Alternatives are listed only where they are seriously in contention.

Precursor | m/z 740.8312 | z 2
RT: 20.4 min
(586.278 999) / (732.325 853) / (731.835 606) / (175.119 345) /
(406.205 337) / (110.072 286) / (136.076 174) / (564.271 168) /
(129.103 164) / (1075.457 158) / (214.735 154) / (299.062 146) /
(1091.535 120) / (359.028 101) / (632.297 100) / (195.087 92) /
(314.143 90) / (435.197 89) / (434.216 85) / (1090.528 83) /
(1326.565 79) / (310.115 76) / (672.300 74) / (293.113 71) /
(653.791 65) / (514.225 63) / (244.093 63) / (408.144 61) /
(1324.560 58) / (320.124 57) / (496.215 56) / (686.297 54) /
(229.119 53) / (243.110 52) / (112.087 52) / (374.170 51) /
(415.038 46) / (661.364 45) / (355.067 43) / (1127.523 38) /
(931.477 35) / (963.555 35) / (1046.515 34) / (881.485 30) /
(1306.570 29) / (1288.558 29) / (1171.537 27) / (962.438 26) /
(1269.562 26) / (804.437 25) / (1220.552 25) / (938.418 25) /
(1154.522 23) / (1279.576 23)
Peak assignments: 175.119 is y(1), 406.205 is y(4), 632.297 is y(6), 1171.537 is y(10), 586.278 is y(10)++, 672.300 is y(12)++, 195.087 is b(2), 310.115 is b(3), 686.297 is b(6), 1075.457 is b(9), 1154.522 is y(10)-NH3, 1269.562 is y(11)-NH3, 1326.565 is y(12)-NH3, 731.835 is parent-H2O++, 732.325 is parent-NH3++, 110.072 is imm(H), 112.087 is imm(R-NH3), 136.076 is imm(Y)
Candidate peptides:
1. HGDGYRYPESGSR (99%)
Molecular formula: C62H89N21O22; Theoretical neutral mass: 1479.6491 Da; Precursor mass error: -0.8 ppm; Backbone bonds with an ion: 7 of 12; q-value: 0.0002; Protein match: ATP-dependent RNA helicase DDX42 (Ddx42, Q810A7); Organism: Mus musculus; Precursor neutral mass: 1479.648 Da; Residues whose order the peaks leave open: G4-R6, P8-E9, S10-S12

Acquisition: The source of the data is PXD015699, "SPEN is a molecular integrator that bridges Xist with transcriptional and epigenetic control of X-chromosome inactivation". Material from Mus musculus was analysed. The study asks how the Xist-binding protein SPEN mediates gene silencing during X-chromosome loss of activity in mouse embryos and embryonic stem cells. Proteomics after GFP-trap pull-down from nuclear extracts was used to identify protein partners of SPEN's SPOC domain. Conditions of this sample: material: nuclear extract; extract: GFP-trap immunoprecipitate. Enzymatic digestion was performed using trypsin. MS instrument: Q Exactive HF-X | fragmentation: HCD.